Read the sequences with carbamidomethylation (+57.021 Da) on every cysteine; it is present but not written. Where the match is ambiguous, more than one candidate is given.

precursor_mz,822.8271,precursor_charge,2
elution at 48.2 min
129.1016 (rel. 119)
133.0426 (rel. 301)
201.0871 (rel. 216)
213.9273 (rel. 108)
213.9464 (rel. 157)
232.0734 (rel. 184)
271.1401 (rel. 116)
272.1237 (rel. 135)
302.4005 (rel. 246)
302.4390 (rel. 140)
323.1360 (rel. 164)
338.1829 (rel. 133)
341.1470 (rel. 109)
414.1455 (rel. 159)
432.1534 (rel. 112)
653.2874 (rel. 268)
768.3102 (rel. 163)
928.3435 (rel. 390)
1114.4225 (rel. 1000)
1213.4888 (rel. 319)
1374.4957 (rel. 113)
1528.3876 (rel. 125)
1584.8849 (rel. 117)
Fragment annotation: {"y2 +YR": 338.1829, "y5 +GEE": 653.2874, "y6 +N[Deamidated]": 768.3102, "y7 +C": 928.3435, "y8 +W": 1114.4225, "y9 +V": 1213.4888, "b2 +EA": 201.0871, "b3 +A": 272.1237, "b4 +C": 432.1534, "b4-18": 414.1455, "int. AC": 232.0734, "Imm-C(cam)": 133.0426}
Candidate: EAACVWCN[Deamidated]GEEYR (firm)
Molecular formula: C68H97N19O25S2
Precursor error: +3.2 ppm
Share of listed intensity explained: 69%
Backbone bonds with an ion: 8 of 12
Order taken from the database: E1-A2, G9-E11, Y12-R13

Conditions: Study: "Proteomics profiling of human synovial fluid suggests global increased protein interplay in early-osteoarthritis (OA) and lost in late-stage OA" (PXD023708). The sample analysed here came from Homo sapiens. The sample: material: synovial fluid; clinical group: knee osteoarthritis. The peptides result from digestion with trypsin. How were the spectra acquired? On Q Exactive HF-X, using HCD.